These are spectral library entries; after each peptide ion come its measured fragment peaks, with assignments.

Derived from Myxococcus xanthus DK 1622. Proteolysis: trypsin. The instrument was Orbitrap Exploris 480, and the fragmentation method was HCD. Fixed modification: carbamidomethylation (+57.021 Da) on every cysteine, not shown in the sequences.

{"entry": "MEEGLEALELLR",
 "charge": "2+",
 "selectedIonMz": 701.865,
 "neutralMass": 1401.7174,
 "peaks": [[254.1502,4],[259.0910,9,"int(EE)"],[261.0905,74,"b2"],[268.1660,5],[282.1454,4,"int(EGL-18)"],[284.1042,7],[288.2037,8,"y2"],[298.1041,4,"int(EEG-18)"],[300.1572,6,"int(EGL)"],[301.1301,5],[316.1121,9,"int(EEG)"],[325.1867,9],[331.1453,4],[351.2050,4],[378.1874,5],[383.1934,8],[390.1328,16,"b3"],[401.2876,12,"y3"],[402.1797,6],[408.2246,17],[411.1879,12],[429.2007,5,"int(EEGL)"],[430.7481,15],[447.1550,13,"b4"],[482.2224,5],[530.3290,26,"y4"],[532.2474,12],[537.2684,13],[548.2150,4],[593.8032,5],[628.3574,8],[643.4147,34,"y5"],[650.3484,18],[684.3466,5],[692.8661,6,"prec-18^2+"],[693.3559,4,"prec-17^2+"],[714.4542,63,"y6"],[715.3140,4],[763.4335,11],[825.4806,5,"y7-18"],[829.5081,4],[830.3347,6],[831.3290,7],[839.4279,5],[840.4058,9],[843.4933,100,"y7"],[848.3444,18],[849.3330,8],[860.4899,29],[917.5081,49],[926.4711,7],[956.5828,22,"y8"],[1013.6000,75,"y9"],[1030.5942,18],[1056.4329,5],[1072.6034,5],[1073.4384,11],[1074.4646,5],[1124.6400,10,"y10-18"],[1141.6157,4],[1142.3204,4],[1142.6436,90,"y10"],[1173.5892,5],[1271.6874,16,"y11"]]}
ID confidence: confident, 99%

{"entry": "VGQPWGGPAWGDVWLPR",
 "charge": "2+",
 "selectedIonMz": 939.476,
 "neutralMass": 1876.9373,
 "peaks": [[256.1451,11],[262.9641,7],[272.1728,23,"y2"],[277.1182,9],[285.1557,13,"b3"],[339.1305,7],[385.1361,18],[385.2566,9,"y3"],[389.2415,11],[461.2426,11],[512.5774,7],[514.1895,10],[530.2682,7],[532.2056,12],[555.3165,14],[654.3827,14],[670.4031,8,"y5"],[679.2759,12],[727.4335,37],[767.4549,9],[797.4023,56,"y14^2+"],[808.3099,8],[841.4719,35],[842.4633,23,"y7"],[908.0255,15],[908.5154,14],[921.4385,9],[930.4752,10,"prec-18^2+"],[934.7864,7],[941.5439,18],[1000.8943,9],[1028.5338,9,"y8"],[1053.6346,35],[1112.6410,100],[1182.6720,38],[1190.0759,8],[1196.6251,26,"y10"],[1215.6200,12],[1216.6248,25],[1225.7383,27],[1226.7203,9],[1253.6512,22,"y11"],[1254.6346,10],[1303.6538,11],[1304.6556,18],[1310.6611,32,"y12"],[1324.8234,9],[1329.7296,43],[1330.7628,19],[1476.8019,14],[1497.7786,9],[1593.8093,14,"y14"],[1594.7831,14],[1595.8228,11]]}
ID confidence: confident, 98%

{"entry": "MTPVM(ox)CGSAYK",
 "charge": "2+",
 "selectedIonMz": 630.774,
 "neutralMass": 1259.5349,
 "peaks": [[260.1965,2],[277.0872,2],[310.1763,3,"y2"],[312.1398,2,"b3-18"],[344.1648,4,"int(PVM(ox))"],[391.1287,1],[406.2090,2],[407.2192,1],[466.2049,3,"y8^2+"],[467.7376,2],[468.2487,1,"y4"],[482.7317,15,"y9-64^2+"],[514.6503,2],[514.7310,100,"y9^2+"],[515.3292,1],[525.2703,3,"y5"],[531.2559,4],[565.2539,6,"y10^2+"],[572.7994,2],[580.3119,1],[589.7748,3],[597.8145,1],[598.3057,2],[602.3278,3],[604.3254,2],[609.9902,2],[613.3102,2],[615.8373,2],[621.3171,2],[621.7648,6,"prec-18^2+"],[622.2701,6,"prec-18^2+ isotope"],[666.3554,2],[685.2964,8,"y6"],[694.8665,10],[719.2903,3],[751.4177,4],[768.3311,8,"y7-64"],[773.4000,1],[774.3975,2],[808.4320,4],[819.4054,2],[832.3298,20,"y7"],[845.4439,3],[846.4425,3],[867.4073,4,"y8-64"],[872.9536,1],[875.4760,1],[877.9437,2],[882.3527,2],[931.4012,9,"y8"],[934.4589,3],[945.5082,1],[964.4536,13,"y9-64"],[1000.4775,2],[1018.5230,3],[1028.4535,31,"y9"],[1030.4889,2],[1031.5344,4],[1032.5381,8],[1113.5618,1],[1129.5209,2],[1130.5647,2],[1131.6106,3],[1132.6276,1]]}
ID confidence: confident, 99%

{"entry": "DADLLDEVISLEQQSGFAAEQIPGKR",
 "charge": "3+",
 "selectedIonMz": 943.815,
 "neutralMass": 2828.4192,
 "peaks": [[274.1210,9],[302.0985,99,"b3"],[342.2022,7,"int(DLL)"],[361.1529,8],[370.1587,6],[387.1873,17,"a4"],[415.1835,51,"b4"],[457.2912,57,"y4"],[481.2093,6],[483.2489,6],[528.2710,18,"b5"],[643.2968,7,"b6"],[658.2862,7],[698.4347,5,"y6"],[763.9326,51],[771.3694,6],[772.3431,13,"b7"],[807.4498,17],[823.4216,12,"y15^2+"],[823.9162,17,"y15^2+ isotope"],[827.4705,6,"y7"],[842.9648,9],[871.4025,14,"b8"],[872.4201,10],[879.9597,16,"y16^2+"],[898.5178,7,"y8"],[914.9754,6,"y17-17^2+"],[923.4786,50,"y17^2+"],[926.4767,9],[935.0046,17],[945.4894,36],[969.5432,11,"y9"],[971.5034,8,"y18-17^2+"],[980.0211,56,"y18^2+"],[1029.5682,18,"y19^2+"],[1030.5524,20],[1059.6356,7],[1094.0693,20,"y20^2+"],[1094.5773,29,"y20^2+ isotope"],[1116.6282,33,"y10"],[1143.0746,10,"y21-17^2+"],[1143.5914,10],[1151.5956,62,"y21^2+"],[1152.0870,100],[1173.6361,11,"y11"],[1200.6155,6],[1208.1274,41,"y22^2+"],[1208.6285,67,"y22^2+ isotope"],[1229.7225,17],[1260.6708,13,"y12"],[1261.6785,15,"y12 isotope"],[1265.1699,8],[1273.6718,9],[1322.1858,8,"y24^2+"],[1358.7664,10],[1360.7029,7],[1388.7340,8,"y13"],[1389.7458,10,"y13 isotope"],[1516.7688,8,"y14"],[1526.8685,22],[1527.8453,19],[1645.8174,6,"y15"],[1646.8114,7,"y15 isotope"],[1845.9448,11,"y17"]]}
ID confidence: confident, 99%

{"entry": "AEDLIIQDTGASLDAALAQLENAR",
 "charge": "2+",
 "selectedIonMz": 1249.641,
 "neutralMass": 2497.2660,
 "peaks": [[316.1140,55,"b3"],[342.2025,16,"int(DLI)"],[360.1982,20,"y3"],[401.2041,29,"a4"],[413.2402,6],[429.1982,92,"b4"],[453.2348,5],[455.2858,4,"int(DLII)"],[471.2469,6,"int(EDLI)"],[489.2416,29,"y4"],[496.2773,5],[497.2615,7],[514.2874,31,"a5"],[524.2731,9,"b5-18"],[542.2820,100,"b5"],[586.2852,4],[602.3260,37,"y5"],[610.3439,5],[627.3690,6,"a6"],[655.3688,29,"b6"],[670.3397,6],[713.3635,5,"y6-17"],[730.3856,44,"y6"],[783.4266,11,"b7"],[801.4211,59,"y7"],[886.4248,5],[898.4517,12,"b8"],[901.4265,4],[913.4526,5,"y18-18^2+"],[914.5045,39,"y8"],[979.0109,4,"y19^2+"],[981.4889,4,"b9-18"],[985.5417,26,"y9"],[999.4948,11,"b9"],[1000.5115,5],[1014.4933,4],[1056.5774,38,"y10"],[1127.5558,12,"b11"],[1171.6088,45,"y11"],[1189.6160,4],[1196.5850,5,"b12-18"],[1241.6390,5],[1284.6909,26,"y12"],[1371.7247,62,"y13"],[1442.7625,23,"y14"],[1499.7856,59,"y15"],[1513.7401,4,"b15"],[1584.7931,7],[1600.8315,41,"y16"],[1697.8734,8,"b17"],[1698.8641,9,"b17 isotope"],[1715.8630,60,"y17"],[1717.8241,18],[1719.8772,5],[1804.8706,5],[1825.9148,8,"y18-18"],[1826.9034,24,"y18-17"],[1827.8812,18],[1828.9083,6],[1843.9205,75,"y18"],[1845.9058,24],[1939.9983,4],[1957.0054,60,"y19"],[2070.0872,7,"y20"]]}
ID confidence: confident, 99%